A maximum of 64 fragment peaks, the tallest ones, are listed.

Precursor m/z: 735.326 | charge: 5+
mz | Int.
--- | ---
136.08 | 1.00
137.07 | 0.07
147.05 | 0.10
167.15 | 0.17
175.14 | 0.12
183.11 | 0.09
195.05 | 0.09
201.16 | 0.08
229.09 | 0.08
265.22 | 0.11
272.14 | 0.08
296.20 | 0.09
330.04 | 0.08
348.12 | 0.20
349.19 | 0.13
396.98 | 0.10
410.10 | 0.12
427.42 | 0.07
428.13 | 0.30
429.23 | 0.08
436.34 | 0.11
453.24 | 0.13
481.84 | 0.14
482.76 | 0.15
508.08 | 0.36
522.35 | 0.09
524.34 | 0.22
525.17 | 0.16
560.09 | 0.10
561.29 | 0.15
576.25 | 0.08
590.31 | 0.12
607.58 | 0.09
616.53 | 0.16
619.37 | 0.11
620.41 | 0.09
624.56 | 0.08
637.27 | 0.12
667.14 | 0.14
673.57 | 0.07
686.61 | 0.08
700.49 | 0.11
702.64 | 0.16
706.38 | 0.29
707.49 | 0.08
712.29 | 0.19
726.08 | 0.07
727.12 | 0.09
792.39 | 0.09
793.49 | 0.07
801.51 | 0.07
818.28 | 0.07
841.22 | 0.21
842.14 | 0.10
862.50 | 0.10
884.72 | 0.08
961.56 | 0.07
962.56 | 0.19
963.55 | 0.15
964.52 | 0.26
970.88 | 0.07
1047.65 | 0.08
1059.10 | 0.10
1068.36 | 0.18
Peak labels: -
Matches: none found
Observed mass: 3671.594 Da

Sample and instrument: The sample was obtained from Mus musculus. Data were collected on Orbitrap Fusion Lumos. Fragments were measured at unit resolution, so match them within 0.5 m/z.